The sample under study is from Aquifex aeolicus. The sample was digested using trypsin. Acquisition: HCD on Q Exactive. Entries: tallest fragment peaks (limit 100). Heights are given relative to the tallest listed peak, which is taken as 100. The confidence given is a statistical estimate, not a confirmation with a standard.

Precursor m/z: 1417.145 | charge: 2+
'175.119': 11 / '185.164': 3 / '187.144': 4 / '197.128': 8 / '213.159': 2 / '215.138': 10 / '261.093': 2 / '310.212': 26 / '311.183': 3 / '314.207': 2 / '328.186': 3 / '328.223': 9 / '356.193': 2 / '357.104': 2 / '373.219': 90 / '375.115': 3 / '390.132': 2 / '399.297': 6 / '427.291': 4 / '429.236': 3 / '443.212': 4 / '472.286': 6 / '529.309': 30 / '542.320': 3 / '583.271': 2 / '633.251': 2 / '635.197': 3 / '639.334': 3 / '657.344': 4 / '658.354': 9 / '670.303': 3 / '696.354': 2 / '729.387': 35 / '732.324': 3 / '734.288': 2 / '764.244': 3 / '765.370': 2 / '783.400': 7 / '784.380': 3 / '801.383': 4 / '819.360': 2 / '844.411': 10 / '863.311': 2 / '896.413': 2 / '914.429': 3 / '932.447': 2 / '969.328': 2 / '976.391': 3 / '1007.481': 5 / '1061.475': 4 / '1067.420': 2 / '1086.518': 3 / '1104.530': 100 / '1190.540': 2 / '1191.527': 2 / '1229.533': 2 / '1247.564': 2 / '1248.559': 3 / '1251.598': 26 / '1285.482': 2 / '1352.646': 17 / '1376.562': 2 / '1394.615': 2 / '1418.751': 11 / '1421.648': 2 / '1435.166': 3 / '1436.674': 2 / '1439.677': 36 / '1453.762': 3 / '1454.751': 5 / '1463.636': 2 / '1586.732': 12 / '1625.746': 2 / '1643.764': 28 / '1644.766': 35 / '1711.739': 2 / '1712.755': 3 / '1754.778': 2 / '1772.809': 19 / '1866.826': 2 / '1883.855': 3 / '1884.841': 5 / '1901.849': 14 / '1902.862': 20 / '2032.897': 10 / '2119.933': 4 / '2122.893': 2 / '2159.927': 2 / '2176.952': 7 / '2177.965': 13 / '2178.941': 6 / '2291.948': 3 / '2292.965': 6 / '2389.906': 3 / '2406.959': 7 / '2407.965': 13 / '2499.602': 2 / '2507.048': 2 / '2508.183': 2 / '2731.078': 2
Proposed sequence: ITLVDDGSMEEGFSTFPYDAEGVPTR (confidence 99%)
Calculated mass: 2832.2800 Da; Share of listed intensity explained: 84%; Cleavages seen: 23 of 25; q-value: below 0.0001; From protein: Peptide maturation (pmbA, O67719); Protein positions: 269-294; Measured neutral mass: 2832.275 Da
Fragment assignments: 175.12 [y1], 373.22 [y3], 472.29 [y4], 529.31 [y5], 658.35 [y6], 729.39 [y7], 844.41 [y8], 1007.48 [y9], 1104.53 [y10], 1251.60 [y11], 1352.65 [y12], 1439.68 [y13], 1586.73 [y14], 1643.76 [y15], 1772.81 [y16], 1901.85 [y17], 2032.90 [y18], 2119.93 [y19], 2176.95 [y20], 2291.95 [y21], 215.14 [b2], 328.22 [b3], 427.29 [b4], 542.32 [b5], 657.34 [b6], 932.45 [b9], 1061.48 [b10], 1394.62 [b13], 356.19 [y3-NH3], 1086.52 [y10-H2O], 1421.65 [y13-H2O], 1625.75 [y15-H2O], 1754.78 [y16-H2O], 1883.86 [y17-H2O], 1884.84 [y17-NH3], 2159.93 [y20-NH3], 197.13 [b2-H2O], 310.21 [b3-H2O], 639.33 [b6-H2O], 696.35 [b7-H2O], 914.43 [b9-H2O], 1229.53 [b12-H2O], 1463.64 [b14-H2O], 1711.74 [b16-H2O], 187.14 [a2], 399.30 [a4], 185.16 [internal LV-CO], 213.16 [internal LV], 314.21 [internal TLV], 328.19 [internal LVD], 375.12 [internal DDGS], 390.13 [internal MEE], 429.24 [internal TLVD], 443.21 [internal LVDD], 633.25 [internal PYDAEG], 1644.77 [y15 M+1], 1712.76 [b16-H2O M+1], 1902.86 [y17 M+1], 2177.97 [y20 M+1], 2292.97 [y21 M+1]